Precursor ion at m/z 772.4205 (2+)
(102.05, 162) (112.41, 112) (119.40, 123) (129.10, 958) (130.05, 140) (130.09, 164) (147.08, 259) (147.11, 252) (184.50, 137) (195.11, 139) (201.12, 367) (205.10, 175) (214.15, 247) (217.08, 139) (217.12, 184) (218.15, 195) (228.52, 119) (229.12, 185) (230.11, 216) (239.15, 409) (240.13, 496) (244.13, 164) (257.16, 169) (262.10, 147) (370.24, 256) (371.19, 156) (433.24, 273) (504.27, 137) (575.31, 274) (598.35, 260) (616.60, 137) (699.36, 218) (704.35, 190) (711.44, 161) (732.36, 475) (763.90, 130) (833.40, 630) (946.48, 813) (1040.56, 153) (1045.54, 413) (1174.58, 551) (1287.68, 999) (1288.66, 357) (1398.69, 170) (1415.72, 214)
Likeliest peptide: KQIEVIEEAANTAK
Reliability: confident
Modified residues: none
Chemical formula: C66H114N18O24
Intensity explained: 74%
Cleavages seen: 12 of 13
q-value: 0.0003
Protein: DUF1657 domain-containing protein (GXM18_18395, A0ABX6JAW9)
Precursor neutral mass: 1542.826 Da
Residues whose order the peaks leave open: N11-T12
Fragment assignments:
immonium E: 102.05
y1-H2O: 129.10
y1-NH3: 130.09
y1: 147.11
y2-NH3: 201.12
y2: 218.15
internal-EV: 229.12
b2-H2O: 239.15
b2-NH3: 240.13
b2: 257.16
b3: 370.24
internal-QIE: 371.19
y4: 433.24
y5: 504.27
y6: 575.31
b5: 598.35
b13 2+: 699.36
y7: 704.35
b6: 711.44
precursor-NH3 2+: 763.90
y8: 833.40
y9: 946.48
b9: 1040.56
y10: 1045.54
y11: 1174.58
y12: 1287.68
y13-NH3: 1398.69
y13: 1415.72

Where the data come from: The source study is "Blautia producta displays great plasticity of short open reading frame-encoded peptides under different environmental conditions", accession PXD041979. The origin of the sample is Blautia producta ATCC 27340 = DSM 2950. Cells were lysed by freeze-thaw in guanidine buffer. Large proteins were depleted by ACN precipitation with NaCl/TFA (acidic) or TEAB (basic). Samples were trypsin-digested for bottom-up C18 nanoLC-MS/MS (Q Exactive Plus, DDA HCD) or run intact by top-down C4 LC-FAIMS-MS/MS (Orbitrap Fusion Lumos). Recorded for this sample: strain: DSM 2950; genome: CP039126; material: cells; time: exponential phase; medium: YCFA; extract: low-molecular-weight fraction, basic depletion (ACN/TEAB). Digestion protease: trypsin. Acquired with HCD fragmentation.